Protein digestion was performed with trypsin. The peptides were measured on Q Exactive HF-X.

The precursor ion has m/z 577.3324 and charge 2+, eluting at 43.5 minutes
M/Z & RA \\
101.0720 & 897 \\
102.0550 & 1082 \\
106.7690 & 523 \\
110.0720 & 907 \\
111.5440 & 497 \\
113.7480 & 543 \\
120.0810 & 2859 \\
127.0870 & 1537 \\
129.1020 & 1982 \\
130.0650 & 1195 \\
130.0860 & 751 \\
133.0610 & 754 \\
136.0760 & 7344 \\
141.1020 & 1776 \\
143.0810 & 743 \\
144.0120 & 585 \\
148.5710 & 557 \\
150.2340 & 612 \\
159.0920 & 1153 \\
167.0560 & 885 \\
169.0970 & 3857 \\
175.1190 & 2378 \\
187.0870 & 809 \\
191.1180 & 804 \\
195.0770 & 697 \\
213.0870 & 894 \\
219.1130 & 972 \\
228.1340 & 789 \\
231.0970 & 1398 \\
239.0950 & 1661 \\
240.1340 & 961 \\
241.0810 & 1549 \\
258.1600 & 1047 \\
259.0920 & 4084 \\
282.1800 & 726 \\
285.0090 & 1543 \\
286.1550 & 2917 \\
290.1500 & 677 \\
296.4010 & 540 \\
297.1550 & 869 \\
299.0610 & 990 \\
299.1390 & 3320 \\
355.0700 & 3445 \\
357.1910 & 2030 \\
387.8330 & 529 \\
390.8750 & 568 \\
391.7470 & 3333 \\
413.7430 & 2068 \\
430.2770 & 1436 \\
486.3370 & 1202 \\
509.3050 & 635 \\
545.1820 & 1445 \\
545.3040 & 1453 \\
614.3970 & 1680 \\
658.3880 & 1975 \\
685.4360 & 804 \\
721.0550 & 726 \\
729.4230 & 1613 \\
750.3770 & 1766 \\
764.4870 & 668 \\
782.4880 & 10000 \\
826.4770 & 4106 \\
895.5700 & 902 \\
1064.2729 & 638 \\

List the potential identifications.
EELPAQLVVR 99%

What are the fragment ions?
782.4880 (y7), 259.0920 (b2), 391.7470 (y7²⁺), 175.1190 (y1), 614.3970 (y5), 241.0810 (b2-H2O), 231.0970 (a2), 486.3370 (y4), 102.0550 (a1), 895.5700 (y8), 101.0720 (imm(Q)), 297.1550 (internal PAQ), 685.4360 (y6), 282.1800 (internal LPA), 509.3050 (internal PAQLV)

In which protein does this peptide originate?
NADPH-ferredoxin reductase FprA (fprA, P9WIQ3, Mycobacterium tuberculosis), residues 311 to 320.